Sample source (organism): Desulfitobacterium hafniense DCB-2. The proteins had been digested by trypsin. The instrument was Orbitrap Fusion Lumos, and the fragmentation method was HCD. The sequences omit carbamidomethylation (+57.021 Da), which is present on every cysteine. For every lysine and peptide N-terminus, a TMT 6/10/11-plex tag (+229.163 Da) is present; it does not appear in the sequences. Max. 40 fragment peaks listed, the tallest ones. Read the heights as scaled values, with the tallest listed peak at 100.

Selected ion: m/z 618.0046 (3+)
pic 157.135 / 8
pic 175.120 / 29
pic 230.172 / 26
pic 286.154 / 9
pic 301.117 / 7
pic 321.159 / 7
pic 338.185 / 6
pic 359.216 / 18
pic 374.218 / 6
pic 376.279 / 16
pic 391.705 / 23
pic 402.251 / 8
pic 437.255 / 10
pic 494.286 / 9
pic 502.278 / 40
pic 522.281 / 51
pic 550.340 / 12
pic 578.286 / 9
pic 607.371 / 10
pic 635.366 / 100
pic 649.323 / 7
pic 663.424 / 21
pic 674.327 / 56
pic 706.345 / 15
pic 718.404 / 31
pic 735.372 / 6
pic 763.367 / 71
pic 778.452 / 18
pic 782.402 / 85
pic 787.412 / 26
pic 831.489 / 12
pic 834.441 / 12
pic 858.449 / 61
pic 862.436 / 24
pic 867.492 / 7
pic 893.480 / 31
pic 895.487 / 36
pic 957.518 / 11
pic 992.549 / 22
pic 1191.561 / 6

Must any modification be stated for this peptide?
Yes, specifically oxidation on M4.

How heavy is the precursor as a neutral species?
Neutral mass: 1850.992 Da; formula: (m/z − 1.00728) × 3.

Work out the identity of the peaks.
mz,ion
175.120,y1
374.218,y3
502.278,y4
674.327,y6
787.412,y7
858.449,y8
957.518,y9
359.216,b1
522.281,b2
635.366,b3
782.402,b4
895.487,b5
286.154,y2-NH3
718.404,b4-CH4SO
831.489,b5-CH4SO
494.286,a2
607.371,a3
867.492,a5
301.117,internal GDQ
230.172,whole tag

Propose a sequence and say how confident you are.
EYLM(+15.99)LVALGDQAQR (prob. 0.99)

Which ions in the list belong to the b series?
b1, b2, b3, b4 and b5.

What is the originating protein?
Histidine--tRNA ligase (hisS, B8FQR7), residues 327 to 340.

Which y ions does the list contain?
y1, y3, y4, y6, y7, y8 and y9.

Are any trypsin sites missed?
None present.